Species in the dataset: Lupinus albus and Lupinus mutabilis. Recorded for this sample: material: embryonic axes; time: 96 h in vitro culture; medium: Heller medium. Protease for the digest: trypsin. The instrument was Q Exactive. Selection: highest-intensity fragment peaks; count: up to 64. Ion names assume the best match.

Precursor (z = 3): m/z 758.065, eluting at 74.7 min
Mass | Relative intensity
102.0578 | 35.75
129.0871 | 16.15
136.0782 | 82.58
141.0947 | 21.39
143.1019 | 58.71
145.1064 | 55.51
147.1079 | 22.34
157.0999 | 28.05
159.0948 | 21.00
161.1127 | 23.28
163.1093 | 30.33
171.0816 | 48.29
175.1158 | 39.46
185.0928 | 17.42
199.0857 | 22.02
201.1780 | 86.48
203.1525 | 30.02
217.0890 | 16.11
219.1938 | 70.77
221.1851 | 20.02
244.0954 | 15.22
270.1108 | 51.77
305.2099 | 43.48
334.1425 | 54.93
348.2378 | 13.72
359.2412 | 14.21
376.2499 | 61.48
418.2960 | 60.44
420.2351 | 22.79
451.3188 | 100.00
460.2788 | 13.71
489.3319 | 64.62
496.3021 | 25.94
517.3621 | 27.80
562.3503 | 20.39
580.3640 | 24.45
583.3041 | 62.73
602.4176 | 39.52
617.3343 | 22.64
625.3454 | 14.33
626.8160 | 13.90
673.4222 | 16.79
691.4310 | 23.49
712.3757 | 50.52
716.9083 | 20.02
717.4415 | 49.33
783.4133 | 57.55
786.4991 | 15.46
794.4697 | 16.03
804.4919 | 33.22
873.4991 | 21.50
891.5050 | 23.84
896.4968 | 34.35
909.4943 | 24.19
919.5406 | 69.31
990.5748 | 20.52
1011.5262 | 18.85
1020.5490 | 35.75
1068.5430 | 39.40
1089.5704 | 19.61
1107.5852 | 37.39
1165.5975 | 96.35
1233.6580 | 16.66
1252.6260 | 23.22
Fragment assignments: 175.1158 -> y_1, 359.2412 -> y_3, 496.3021 -> y_4, 625.3454 -> y_5, 712.3757 -> y_6, 783.4133 -> y_7, 896.4968 -> y_8, 1011.5262 -> y_9, 1068.5430 -> y_10, 1165.5975 -> y_11, 583.3041 -> y_11 2+, 1252.6260 -> y_12, 626.8160 -> y_12 2+, 376.2499 -> b_1, 489.3319 -> b_2, 602.4176 -> b_3, 717.4415 -> b_4, 804.4919 -> b_5, 891.5050 -> b_6, 1020.5490 -> b_7, 1107.5852 -> b_8, 873.4991 -> b_6-H2O, 1089.5704 -> b_8-H2O, 270.1108 -> int. PGD
Peptide candidates:
  [+304.2054]-ALIDSSESPGDLASEHAIR: 0.99
Formula: C89[13C]7H158N27[15N]O35
Theoretical neutral mass: 2271.1650 Da
Intensity explained: 41%
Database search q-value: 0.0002
Protein: aspartyl aminopeptidase (Lalb_Chr02g0151721, A0A6A4QY07)
Location: 331-349
Precursor neutral mass: 2271.173 Da
Stretches of unproven order: A17-I18